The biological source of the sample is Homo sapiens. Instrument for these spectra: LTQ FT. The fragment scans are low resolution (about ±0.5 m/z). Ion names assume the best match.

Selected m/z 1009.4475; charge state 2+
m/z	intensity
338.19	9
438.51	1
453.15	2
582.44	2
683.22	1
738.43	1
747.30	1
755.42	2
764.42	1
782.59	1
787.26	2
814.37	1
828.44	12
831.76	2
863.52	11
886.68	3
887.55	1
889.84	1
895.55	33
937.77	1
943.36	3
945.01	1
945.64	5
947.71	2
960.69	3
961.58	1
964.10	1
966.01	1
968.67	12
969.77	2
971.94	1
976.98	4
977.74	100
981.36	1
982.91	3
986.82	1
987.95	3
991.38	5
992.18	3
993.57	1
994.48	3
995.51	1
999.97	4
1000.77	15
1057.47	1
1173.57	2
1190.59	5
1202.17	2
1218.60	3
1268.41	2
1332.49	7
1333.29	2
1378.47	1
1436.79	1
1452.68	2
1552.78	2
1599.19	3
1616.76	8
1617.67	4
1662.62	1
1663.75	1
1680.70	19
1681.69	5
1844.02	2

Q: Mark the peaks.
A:
  338.19 y(2) +YR
  453.15 y(3) +D
  828.44 y(6) +M(ox)VE
  943.36 y(7) +D
  895.55 y(14)(2+)
  1190.59 b(10)
  1680.70 b(14)
  1000.77 prec-H2O(2+)
  1681.69 b(14) 13C

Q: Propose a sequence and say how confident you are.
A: LDSELK(ox)NMQDM(ox)VEDYR (near certain, 99%)

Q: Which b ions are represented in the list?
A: b10 and b14.

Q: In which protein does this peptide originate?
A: Keratin, type II cytoskeletal 1 (KRT1, P04264), residues 252 to 267.